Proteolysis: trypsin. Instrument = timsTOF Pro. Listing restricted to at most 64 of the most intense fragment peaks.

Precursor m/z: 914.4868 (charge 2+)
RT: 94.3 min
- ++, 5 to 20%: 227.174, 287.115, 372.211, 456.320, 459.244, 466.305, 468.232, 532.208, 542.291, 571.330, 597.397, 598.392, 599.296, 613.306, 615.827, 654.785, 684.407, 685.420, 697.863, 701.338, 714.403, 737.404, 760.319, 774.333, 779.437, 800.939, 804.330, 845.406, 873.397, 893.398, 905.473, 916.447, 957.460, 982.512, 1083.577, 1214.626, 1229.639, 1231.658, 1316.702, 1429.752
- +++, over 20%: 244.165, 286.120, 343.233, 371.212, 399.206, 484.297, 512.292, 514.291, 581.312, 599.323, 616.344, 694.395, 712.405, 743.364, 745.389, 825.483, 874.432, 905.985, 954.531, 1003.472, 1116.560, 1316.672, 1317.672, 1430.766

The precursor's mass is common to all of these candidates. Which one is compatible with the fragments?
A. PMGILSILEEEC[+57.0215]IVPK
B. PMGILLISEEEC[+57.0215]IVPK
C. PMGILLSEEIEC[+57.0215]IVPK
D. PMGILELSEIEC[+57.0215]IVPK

A

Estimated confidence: 99%
Fragment assignments:
  244.165 y2
  343.233 y3
  456.320 y4
  616.344 y5
  745.389 y6
  874.432 y7
  1003.472 y8
  1116.560 y9
  1229.639 y10
  1316.672 y11
  1429.752 y12
  286.120 b3
  399.206 b4
  512.292 b5
  599.323 b6
  712.405 b7
  825.483 b8
  954.531 b9
  1083.577 b10
  581.312 b6-H2O
  694.395 b7-H2O
  371.212 a4
  484.297 a5
  571.330 a6
  684.407 a7
  905.473 prec-H2O²⁺
  227.174 internal IL
  532.208 internal EEC[+57.0215]I
  1317.672 y11 isotope